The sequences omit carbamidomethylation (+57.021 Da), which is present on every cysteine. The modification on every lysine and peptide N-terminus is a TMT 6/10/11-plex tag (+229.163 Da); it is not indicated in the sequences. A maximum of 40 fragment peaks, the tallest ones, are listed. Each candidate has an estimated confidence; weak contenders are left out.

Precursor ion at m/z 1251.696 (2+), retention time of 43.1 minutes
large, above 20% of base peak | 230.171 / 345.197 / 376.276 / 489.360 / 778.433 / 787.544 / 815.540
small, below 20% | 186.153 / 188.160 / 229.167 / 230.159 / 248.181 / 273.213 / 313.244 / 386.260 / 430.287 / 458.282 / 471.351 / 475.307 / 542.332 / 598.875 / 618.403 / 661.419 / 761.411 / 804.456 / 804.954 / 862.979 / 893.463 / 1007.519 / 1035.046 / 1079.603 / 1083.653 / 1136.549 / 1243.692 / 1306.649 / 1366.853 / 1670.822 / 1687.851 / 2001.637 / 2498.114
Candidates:
#1 DLKPGNLAVNEDCELK (prob. 99%)
Modified residues: only the fixed ones
Elemental formula: C100[13C]12H187N24[15N]3O34S
Share of listed intensity explained: 80%
Bond coverage: 11 of 15
Residues the ladder does not order: P4-N6, A8-V9, N10-E11
Fragment annotation: 230.171 is tag ion, 345.197 is b1, 376.276 is y1, 430.287 is a2, 458.282 is b2, 471.351 is y2-H2O, 489.360 is y2, 618.403 is y3, 761.411 is y4-NH3, 778.433 is y4, 787.544 is a3, 815.540 is b3, 862.979 is b12++, 893.463 is y5, 1007.519 is b14++, 1079.603 is y15++, 1083.653 is b6, 1136.549 is y7, 1306.649 is y9, 1366.853 is b9, 1670.822 is y13-NH3, 1687.851 is y13

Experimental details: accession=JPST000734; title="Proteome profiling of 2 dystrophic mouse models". The sample comes from Mus musculus. Conditions of this sample: strain: C57BL/6 background; material: tibialis anterior muscle; health: mixed: healthy and Duchenne muscular dystrophy models; multiplexed genotypes: wild type, mdx, mdx52 (3 mice each); fraction: IEF fraction 40. Proteins were subjected to digestion with trypsin. These are HCD spectra acquired on Q Exactive.